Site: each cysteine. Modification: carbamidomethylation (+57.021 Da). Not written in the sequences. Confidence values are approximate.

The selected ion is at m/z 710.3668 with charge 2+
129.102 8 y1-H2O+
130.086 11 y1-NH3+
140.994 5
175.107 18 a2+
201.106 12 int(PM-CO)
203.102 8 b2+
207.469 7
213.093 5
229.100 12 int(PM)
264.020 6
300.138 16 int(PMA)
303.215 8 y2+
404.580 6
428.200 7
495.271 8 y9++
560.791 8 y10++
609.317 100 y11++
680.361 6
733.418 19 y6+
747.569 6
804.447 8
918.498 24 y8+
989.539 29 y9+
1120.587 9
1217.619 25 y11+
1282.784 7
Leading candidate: TTPMANASTIERK
Assignment confidence: 99%
Modifications: none | Bonds covered: 6 of 12 | Organism: Bacillus atrophaeus | Neutral mass: 1418.719 Da | Order taken from the database: N6-A7, S8-E11, R12-K13

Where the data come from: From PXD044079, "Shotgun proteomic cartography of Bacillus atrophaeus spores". Organism(s): Bacillus atrophaeus ATCC 9372. Shotgun proteomics was used to catalogue the proteome of Bacillus atrophaeus spores, a biological indicator used to test decontamination procedures. Four spore protein samples were analysed. Sample details: strain: ATCC 9372; material: spores; extract: SDS-PAGE single band, trypsin digest. The proteins underwent trypsin digestion. Instrument for these spectra: Q Exactive HF.